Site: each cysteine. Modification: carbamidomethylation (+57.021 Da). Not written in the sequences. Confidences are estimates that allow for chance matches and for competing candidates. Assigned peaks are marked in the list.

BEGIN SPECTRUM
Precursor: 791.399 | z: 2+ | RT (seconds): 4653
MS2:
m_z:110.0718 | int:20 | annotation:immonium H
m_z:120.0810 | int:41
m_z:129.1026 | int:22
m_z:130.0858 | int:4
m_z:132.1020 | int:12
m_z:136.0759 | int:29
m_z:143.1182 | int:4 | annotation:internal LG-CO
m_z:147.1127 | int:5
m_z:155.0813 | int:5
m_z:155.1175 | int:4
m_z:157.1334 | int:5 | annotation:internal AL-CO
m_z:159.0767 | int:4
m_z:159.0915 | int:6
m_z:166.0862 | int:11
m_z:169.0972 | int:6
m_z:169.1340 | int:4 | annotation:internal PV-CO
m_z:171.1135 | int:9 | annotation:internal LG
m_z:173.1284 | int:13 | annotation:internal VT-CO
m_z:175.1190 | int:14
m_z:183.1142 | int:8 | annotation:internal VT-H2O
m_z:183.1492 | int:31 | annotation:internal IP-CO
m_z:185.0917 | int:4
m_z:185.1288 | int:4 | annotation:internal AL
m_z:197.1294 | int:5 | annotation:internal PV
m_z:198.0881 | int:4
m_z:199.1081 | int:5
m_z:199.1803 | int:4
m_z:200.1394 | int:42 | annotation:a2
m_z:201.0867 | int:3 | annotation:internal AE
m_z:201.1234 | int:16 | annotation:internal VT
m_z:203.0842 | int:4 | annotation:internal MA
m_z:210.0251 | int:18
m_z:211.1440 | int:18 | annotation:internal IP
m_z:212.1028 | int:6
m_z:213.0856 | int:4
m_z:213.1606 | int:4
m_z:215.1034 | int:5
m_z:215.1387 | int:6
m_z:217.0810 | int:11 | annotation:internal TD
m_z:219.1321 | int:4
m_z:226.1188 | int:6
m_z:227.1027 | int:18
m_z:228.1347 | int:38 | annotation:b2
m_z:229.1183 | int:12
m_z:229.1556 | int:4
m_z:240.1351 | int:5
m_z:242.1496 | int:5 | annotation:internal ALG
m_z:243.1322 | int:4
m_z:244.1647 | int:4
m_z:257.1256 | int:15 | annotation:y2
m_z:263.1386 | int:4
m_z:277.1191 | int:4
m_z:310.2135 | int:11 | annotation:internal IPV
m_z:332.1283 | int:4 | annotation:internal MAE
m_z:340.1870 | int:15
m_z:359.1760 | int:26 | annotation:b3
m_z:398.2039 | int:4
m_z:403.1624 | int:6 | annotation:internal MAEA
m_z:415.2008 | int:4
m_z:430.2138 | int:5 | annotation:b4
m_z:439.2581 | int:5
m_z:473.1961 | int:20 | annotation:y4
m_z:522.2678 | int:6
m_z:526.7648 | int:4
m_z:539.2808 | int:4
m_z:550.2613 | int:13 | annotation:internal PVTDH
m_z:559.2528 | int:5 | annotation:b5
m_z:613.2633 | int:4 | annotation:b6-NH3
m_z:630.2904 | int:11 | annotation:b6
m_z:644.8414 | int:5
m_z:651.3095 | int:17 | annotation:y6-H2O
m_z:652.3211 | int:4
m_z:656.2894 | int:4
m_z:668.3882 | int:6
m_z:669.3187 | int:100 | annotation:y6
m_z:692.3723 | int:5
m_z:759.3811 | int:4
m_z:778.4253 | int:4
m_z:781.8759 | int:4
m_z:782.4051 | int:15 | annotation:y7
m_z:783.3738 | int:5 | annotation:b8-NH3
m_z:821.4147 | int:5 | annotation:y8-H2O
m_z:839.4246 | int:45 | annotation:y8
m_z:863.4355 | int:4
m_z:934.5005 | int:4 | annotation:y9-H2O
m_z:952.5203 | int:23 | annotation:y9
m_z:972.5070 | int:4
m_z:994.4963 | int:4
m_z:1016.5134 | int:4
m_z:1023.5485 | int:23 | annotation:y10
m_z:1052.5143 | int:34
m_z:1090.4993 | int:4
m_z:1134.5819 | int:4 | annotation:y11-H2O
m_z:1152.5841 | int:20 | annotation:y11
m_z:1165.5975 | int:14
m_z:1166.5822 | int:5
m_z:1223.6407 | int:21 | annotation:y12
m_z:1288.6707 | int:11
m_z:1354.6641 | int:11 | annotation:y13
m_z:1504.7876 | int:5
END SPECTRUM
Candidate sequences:
1) NLMAEALGIPVTDHT - confident, 99%
Modifications: none
Source protein: Lysophosphatidylcholine acyltransferase 2 (LPCAT2, Q7L5N7)
Residues: 308-322
Neutral mass: 1580.783 Da
Order not shown by the fragments: N1-L2, P10-V11, T12-D13, H14-T15

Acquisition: Species sampled: Homo sapiens. Recorded for this sample: material: lung tissue; clinical group: lung adenocarcinoma tumor; method: nanoLC-MS/MS, Q Exactive Plus, data-dependent, label-free. Which fragmentation method? HCD.